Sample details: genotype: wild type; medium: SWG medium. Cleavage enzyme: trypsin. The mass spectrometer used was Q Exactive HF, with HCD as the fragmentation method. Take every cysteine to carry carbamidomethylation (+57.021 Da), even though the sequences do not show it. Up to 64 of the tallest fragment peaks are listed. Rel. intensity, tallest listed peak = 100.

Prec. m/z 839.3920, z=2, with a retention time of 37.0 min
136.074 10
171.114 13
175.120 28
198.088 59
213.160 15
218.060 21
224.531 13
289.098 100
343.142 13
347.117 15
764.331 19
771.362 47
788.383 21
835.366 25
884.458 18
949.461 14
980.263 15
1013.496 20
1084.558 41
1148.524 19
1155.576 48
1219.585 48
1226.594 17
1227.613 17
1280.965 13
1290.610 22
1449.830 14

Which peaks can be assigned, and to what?
289.098: b3+, 1219.585: y12+, 1155.576: y12-CH4SO+, 175.120: y1+, 835.366: y8+, 1290.610: y13+, 218.060: b2+, 1013.496: y10-CH4SO+, 1148.524: y11+, 764.331: y7+, 884.458: y9-CH4SO+

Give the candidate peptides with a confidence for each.
GCAVAAAELAQM(ox)AGADR
Estimated confidence: confident, 99%
Alternative assignments: nothing close

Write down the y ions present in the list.
y1, y7, y8, y11, y12 and y13.

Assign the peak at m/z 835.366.
m/z 835.366, ion y8+, the last 8 residues (AQMAGADR), charge 1+.

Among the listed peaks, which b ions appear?
b2 and b3.

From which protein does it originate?
2-isopropylmalate synthase (SMACR_05453, A0A8S8ZLV2), residues 256 to 272.